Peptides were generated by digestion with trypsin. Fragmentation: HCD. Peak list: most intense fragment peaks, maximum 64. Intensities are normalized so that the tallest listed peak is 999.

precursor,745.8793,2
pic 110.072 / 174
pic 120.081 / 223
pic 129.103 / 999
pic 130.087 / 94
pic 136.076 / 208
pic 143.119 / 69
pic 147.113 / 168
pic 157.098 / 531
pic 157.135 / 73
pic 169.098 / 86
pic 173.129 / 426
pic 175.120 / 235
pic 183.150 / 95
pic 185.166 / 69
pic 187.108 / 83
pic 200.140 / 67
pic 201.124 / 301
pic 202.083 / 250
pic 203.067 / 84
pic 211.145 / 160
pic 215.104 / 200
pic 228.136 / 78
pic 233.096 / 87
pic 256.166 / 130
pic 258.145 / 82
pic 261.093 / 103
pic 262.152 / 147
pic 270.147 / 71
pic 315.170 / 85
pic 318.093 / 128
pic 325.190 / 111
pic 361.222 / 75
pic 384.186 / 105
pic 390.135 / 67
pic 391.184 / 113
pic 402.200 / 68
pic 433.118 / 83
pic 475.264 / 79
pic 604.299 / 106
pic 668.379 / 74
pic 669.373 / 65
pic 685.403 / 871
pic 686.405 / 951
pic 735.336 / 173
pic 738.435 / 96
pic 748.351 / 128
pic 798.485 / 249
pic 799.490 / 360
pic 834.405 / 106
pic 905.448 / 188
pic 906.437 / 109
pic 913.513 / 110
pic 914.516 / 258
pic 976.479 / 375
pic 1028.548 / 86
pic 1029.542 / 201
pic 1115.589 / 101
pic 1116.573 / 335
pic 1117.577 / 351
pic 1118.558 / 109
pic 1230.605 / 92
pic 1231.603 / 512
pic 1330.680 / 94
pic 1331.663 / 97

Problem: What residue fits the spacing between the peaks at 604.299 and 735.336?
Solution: Delta = 131.037; match: methionine (M) (residue mass 131.040).

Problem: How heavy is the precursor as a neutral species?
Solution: (m/z − 1.00728) × 2 = 1489.744 Da.

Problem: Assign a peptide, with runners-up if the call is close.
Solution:
#1 SLSNIAAVMNVDEK: very strong, 99%

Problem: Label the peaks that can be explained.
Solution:
y1: 147.11
y3: 391.18
y5: 604.30
y6: 735.34
y7: 834.41
y8: 905.45
y9: 976.48
b2: 201.12
b4: 402.20
y1-H2O: 129.10
y1-NH3: 130.09
y2-H2O: 258.15
b3-H2O: 270.15
b4-H2O: 384.19
a2: 173.13

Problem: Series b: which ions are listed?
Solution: b2 and b4.

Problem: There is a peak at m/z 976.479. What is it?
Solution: That's y9 at m/z 976.479, in other words the last 9 residues (AAVMNVDEK), charge 1+.

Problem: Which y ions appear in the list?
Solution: y1, y3, y5, y6, y7, y8 and y9.

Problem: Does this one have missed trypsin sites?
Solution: Count: 0.